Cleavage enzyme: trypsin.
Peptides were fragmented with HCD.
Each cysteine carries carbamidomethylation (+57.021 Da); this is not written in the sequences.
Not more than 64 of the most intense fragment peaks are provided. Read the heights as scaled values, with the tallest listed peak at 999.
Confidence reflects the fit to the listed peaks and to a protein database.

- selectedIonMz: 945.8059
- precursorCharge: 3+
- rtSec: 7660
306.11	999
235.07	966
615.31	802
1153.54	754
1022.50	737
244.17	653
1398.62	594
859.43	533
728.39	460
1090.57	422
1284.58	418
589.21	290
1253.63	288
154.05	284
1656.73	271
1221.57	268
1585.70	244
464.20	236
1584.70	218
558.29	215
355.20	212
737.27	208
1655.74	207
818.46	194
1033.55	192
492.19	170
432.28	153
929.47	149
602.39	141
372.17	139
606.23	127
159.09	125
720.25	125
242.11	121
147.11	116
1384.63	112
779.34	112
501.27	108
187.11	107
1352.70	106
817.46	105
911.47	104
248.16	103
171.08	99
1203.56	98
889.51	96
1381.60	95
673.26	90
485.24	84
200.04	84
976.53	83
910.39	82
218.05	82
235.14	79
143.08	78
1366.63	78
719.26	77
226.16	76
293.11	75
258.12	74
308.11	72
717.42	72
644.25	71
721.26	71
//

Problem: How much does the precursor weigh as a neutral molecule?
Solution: Take the m/z, subtract 1.00728, multiply what remains by 3, and you get 2834.396 Da.

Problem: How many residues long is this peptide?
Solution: Residues: 29.

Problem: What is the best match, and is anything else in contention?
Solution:
- SVATGGTGGQIYEYVVYGGSATDGLALTK, almost certain, 99%

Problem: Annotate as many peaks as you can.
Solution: {"147.11": "y1", "187.11": "b2", "248.16": "y2", "432.28": "y4", "602.39": "y6", "717.42": "y7", "818.46": "y8", "889.51": "y9", "911.47": "b11-H2O", "929.47": "b11", "976.53": "y10", "1033.55": "y11", "1090.57": "y12", "1203.56": "b13-H2O", "1221.57": "b13", "1253.63": "y13", "1352.70": "y14", "1366.63": "b14-H2O", "1384.63": "b14"}
Apparently also in the isolation window: SM[+15.9949]AWNMMYMLGGGAEPK, charge 2, m/z 945.41; its peaks: b2 235.07, y2 244.17, b3 306.11, b4 492.19, y5 501.27, y6 558.29, b5 606.23, y7 615.31, y8 728.39, b6 737.27, y9 859.43, y10 1022.50, y11 1153.54, y12 1284.58, y13 1398.62, y14 1584.70, y15 1655.74